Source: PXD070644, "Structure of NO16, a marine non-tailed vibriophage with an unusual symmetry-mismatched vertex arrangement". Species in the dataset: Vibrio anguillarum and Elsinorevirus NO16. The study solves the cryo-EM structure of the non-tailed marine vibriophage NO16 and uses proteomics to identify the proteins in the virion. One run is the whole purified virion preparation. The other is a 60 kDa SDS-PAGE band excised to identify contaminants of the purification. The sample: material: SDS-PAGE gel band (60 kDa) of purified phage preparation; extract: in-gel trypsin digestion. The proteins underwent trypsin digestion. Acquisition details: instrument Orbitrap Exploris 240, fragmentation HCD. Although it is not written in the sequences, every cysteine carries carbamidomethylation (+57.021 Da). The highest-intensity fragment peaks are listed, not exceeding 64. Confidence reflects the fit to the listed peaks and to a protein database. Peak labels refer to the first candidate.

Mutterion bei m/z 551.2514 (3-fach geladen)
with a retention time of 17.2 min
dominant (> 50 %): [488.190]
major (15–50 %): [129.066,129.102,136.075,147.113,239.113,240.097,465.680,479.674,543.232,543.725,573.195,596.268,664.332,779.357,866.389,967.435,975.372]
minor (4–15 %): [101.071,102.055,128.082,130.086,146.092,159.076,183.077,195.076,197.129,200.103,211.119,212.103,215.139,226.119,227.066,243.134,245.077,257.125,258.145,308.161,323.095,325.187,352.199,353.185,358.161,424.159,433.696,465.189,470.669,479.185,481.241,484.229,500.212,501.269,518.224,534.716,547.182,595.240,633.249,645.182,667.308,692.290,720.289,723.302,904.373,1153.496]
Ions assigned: 147.113: y1 +K, 501.269: y4 +D[-18.0106]KE, 664.332: y5 +Y, 779.357: y6 +D, 866.389: y7 +S, 433.696: y7(2+), 967.435: y8 +T, 484.229: y8(2+), 1153.496: y10 +DA, 257.125: b2 +QQ, 129.102: y1-18, 130.086: y1-17, 258.145: y2-18, 633.249: y11-17(2+), 239.113: b2-18, 240.097: b2-17, 352.199: b3-18, 353.185: b3-17, 481.241: b4-18, 596.268: b5-18, 667.308: b6-18, 101.071: a1, 358.161: internal-IED, 518.224: internal-YD[-18.0106]KE, 102.055: immonium E, 136.075: immonium Y
Peptide: QQIEDATSDYD[-18.0106]KEK (low, 55%) or QQIEDATSDYDKE[-18.0106]K (very low, 30%)
Observed mass: 1650.732 Da